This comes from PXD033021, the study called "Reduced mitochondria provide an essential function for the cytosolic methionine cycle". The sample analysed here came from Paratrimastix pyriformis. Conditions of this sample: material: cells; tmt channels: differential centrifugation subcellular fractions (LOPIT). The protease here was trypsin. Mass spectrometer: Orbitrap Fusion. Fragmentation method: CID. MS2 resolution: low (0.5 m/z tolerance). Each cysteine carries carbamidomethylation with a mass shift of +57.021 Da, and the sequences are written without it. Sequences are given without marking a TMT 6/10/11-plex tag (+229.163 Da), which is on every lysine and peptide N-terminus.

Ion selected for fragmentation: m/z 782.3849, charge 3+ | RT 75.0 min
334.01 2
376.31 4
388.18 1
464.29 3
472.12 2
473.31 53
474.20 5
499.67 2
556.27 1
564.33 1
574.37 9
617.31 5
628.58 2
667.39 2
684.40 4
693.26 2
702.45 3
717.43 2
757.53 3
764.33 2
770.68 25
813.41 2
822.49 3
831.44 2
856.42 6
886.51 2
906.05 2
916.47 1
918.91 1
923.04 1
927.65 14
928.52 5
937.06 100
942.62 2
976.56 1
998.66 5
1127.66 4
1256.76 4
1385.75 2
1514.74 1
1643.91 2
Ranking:
1. EEEPAAAAEEEEEQTPK (confidence 0.99)
Mods: only the fixed ones
Molecular formula: C93[13C]8H159N21[15N]2O40
Theoretical neutral mass: 2344.1324 Da
Mass error: +0.2 ppm
Bonds covered: 12 of 16
Protein: Myb-like domain-containing protein (PAPYR_9068, A0ABQ8U989)
Location: 617-633
Neutral mass: 2344.133 Da
Stretches of unproven order: E1-E3, P4-A6
Peak labels:
y1 376.31
y2 473.31
y3 574.37
y4 702.45
b3 617.31
b6 856.42
b7 927.65
b7 2+ 464.29
b8 998.66
b8 2+ 499.67
b9 1127.66
b10 1256.76
b11 1385.75
b11 2+ 693.26
b12 1514.74
b13 2+ 822.49
b15 2+ 937.06
a5 757.53
y2 isotope 474.20
b7 isotope 928.52